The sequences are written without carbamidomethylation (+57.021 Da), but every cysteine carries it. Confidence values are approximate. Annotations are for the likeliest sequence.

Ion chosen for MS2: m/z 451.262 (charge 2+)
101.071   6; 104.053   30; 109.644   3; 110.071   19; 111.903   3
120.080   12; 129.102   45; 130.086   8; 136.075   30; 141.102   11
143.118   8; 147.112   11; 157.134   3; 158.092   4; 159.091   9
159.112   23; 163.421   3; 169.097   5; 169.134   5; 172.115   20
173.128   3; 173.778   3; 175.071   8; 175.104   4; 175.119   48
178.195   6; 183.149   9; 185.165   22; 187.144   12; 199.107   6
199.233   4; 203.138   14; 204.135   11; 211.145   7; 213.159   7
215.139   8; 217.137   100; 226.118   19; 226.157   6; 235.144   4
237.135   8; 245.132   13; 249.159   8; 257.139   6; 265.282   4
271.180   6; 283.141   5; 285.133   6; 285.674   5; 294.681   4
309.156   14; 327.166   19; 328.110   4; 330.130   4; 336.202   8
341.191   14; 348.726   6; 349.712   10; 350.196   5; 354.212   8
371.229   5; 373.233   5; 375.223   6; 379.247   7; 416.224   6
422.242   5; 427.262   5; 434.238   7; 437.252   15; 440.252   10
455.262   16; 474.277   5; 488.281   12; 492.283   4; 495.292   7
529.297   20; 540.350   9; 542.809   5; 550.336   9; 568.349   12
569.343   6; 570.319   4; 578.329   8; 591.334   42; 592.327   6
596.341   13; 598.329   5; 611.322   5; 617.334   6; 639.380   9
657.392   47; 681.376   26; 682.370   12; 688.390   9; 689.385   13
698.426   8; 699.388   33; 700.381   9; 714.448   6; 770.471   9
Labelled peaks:
203.138,y2 +LA
529.297,y5 +PQT
657.392,y6 +K
770.471,y7 +I
245.132,b2 +MI
373.233,b3 +K
598.329,b5 +PQ
699.388,b6 +T
350.196,b6++
639.380,y6-H2O
681.376,b6-H2O
682.370,b6-NH3
341.191,b6-H2O++
217.137,a2
309.156,internal PQT-H2O
327.166,internal PQT
354.212,internal KPQ
440.252,internal PQTL
455.262,internal KPQT
101.071,Imm-Q
104.053,Imm-M
Possible sequences:
- MIKPQTLA (probable, 95%)
Formula: C40H72N10O11S
Share of listed intensity explained: 36%
Bonds covered: 5 of 7
Taxon: Homo sapiens
Measured neutral mass: 900.509 Da
Specificity: one end was not made by the enzyme
Order not fixed by the main ion series: P4-Q5, L7-A8

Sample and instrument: The sample was obtained from Homo sapiens. RPE pellets freeze/thawed, differential centrifugation to organelle-enriched fraction; surfactant cocktail extraction, precipitation, on-pellet tryptic digestion; nano-LC (65 cm C18, 180 min) Orbitrap Fusion Lumos DDA, HCD, 240k MS1 (IonStar label-free). Sample conditions: material: retinal pigment epithelium, organelle-enriched fraction; clinical group: no AMD (Minnesota Grading System stage 1). Enzyme used for proteolysis: trypsin. Spectra were acquired on Orbitrap Fusion Lumos.